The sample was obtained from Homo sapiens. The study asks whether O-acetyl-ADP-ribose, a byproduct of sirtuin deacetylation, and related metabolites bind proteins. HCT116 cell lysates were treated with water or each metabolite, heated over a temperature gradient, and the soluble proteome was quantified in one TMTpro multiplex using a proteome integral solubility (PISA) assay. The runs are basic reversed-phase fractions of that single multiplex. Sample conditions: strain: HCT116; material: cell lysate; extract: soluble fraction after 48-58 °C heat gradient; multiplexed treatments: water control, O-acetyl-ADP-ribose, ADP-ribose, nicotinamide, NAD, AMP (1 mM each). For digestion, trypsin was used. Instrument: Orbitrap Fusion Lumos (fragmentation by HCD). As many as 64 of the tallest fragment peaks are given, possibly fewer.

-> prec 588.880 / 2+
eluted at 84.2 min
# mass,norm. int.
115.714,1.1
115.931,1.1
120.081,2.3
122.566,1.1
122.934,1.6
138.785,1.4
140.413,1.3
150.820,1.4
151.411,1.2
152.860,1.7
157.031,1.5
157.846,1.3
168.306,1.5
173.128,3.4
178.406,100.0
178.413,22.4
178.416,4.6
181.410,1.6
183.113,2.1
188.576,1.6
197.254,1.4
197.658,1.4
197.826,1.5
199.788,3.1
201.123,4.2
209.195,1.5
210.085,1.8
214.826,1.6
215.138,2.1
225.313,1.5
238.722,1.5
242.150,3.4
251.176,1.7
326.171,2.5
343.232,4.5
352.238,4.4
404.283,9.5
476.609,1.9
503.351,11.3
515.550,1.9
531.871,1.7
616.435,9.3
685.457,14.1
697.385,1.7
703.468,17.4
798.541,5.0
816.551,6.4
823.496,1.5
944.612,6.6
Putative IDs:
#1 [TMTpro]-VVISLQLT, 99%
Mods: a TMTpro tag on the N-terminus; Chemical formula: C48[13C]7H98N10[15N]2O15; Matched intensity: 29%; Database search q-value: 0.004; From protein: Peroxiredoxin-6 (PRDX6, P30041); Residues: 163-170; Observed mass: 1175.745 Da; Peptide ends: one end was not made by the enzyme
Interpreted peaks: 404.28 is b1 +[TMTpro]-V | 503.35 is b2 +V | 616.44 is b3 +I | 703.47 is b4 +S | 816.55 is b5 +L | 944.61 is b6 +Q | 215.14 is y2-H2O | 685.46 is b4-H2O | 798.54 is b5-H2O